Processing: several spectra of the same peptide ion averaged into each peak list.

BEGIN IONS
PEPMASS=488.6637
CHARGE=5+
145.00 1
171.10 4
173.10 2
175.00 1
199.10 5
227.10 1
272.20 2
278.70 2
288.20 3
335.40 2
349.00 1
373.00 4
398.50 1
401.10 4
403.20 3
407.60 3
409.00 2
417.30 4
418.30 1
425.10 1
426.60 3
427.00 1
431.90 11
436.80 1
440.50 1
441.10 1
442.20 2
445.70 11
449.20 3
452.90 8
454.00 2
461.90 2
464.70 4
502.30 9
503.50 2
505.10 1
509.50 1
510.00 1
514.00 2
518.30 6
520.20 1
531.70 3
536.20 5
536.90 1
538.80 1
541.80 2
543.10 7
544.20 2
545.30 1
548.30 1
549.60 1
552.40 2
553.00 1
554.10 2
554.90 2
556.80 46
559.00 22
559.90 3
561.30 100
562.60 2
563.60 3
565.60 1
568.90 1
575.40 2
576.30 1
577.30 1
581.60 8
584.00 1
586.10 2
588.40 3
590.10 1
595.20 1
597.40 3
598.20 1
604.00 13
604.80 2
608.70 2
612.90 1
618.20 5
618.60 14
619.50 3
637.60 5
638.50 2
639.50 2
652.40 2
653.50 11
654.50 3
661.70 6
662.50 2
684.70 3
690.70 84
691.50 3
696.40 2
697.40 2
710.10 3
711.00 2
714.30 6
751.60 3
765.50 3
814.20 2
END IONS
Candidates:
1. VVTASAFHPEQGVIVAHVTSHPR | firm, 99%
Mods: none | Calculated mass: 2438.2819 Da | Matched intensity: 30% | Taxon: Schizosaccharomyces pombe | Order not fixed by the main ion series: T3-A4, S5-P9, E10-V13, A16-H17, T19-R23
Annotation: 597.40 [y5], 696.40 [y6], 452.90 [y8 2+], 502.30 [y9 2+], 559.00 [y10 2+], 765.50 [y14 2+], 690.70 [y19 3+], 199.10 [b2], 604.00 [b12-H2O 2+], 653.50 [b13-H2O 2+], 171.10 [a2]

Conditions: The sample was taken from Schizosaccharomyces pombe. Note that fragmentation was by CID. Fragment tolerance: 0.5 m/z.